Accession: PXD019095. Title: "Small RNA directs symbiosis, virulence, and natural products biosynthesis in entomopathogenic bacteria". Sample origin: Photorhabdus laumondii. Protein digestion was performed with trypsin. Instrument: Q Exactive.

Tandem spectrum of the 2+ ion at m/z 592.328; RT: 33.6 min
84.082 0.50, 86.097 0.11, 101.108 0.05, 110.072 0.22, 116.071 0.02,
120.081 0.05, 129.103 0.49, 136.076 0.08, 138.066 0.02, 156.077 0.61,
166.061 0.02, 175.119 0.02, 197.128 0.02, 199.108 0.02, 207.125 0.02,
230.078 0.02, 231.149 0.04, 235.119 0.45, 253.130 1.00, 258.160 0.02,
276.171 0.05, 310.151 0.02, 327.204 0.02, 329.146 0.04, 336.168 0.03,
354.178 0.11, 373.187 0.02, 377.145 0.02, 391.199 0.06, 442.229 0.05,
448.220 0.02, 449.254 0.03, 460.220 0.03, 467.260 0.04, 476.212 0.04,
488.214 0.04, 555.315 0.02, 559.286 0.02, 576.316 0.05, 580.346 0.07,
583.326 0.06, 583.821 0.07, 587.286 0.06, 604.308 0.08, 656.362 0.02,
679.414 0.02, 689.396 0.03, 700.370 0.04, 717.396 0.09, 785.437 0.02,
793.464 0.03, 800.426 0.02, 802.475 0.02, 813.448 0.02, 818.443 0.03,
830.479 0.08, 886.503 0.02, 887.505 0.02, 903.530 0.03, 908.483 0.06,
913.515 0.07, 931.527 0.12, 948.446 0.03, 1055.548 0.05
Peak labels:
84.082 imm. K-NH3
86.097 imm. L/I
101.108 a1+
110.072 imm. H
120.081 imm. F
138.066 y1-H2O+
156.077 y1+
199.108 TP internal
230.078 DN internal
235.119 y2-H2O+
253.130 y2+
258.160 b2-H2O+
276.171 b2+
327.204 NVL internal
329.146 DNV internal
336.168 y3-H2O+
354.178 y3+
373.187 b3-H2O+
377.145 FDN internal
391.199 b3+
442.229 DNVL internal
449.254 y4-H2O+
467.260 y4+
476.212 FDNV internal
488.214 b4-NH3+
576.316 a5+
580.346 y5+
583.326 prec-H2O++
583.821 prec-NH3++
587.286 b5-NH3+
604.308 b5+
679.414 y6+
689.396 a6+
700.370 b6-NH3+
717.396 b6+
793.464 y7+
802.475 a7+
813.448 b7-NH3+
830.479 b7+
903.530 a8+
908.483 y8+
913.515 b8-H2O+
931.527 b8+
1055.548 y9+
Sequences that fit:
1. KFDNVLLTPH	0.99
Modified residues: none
Formula: C55H86N14O15
Protein's organism: Photorhabdus laumondii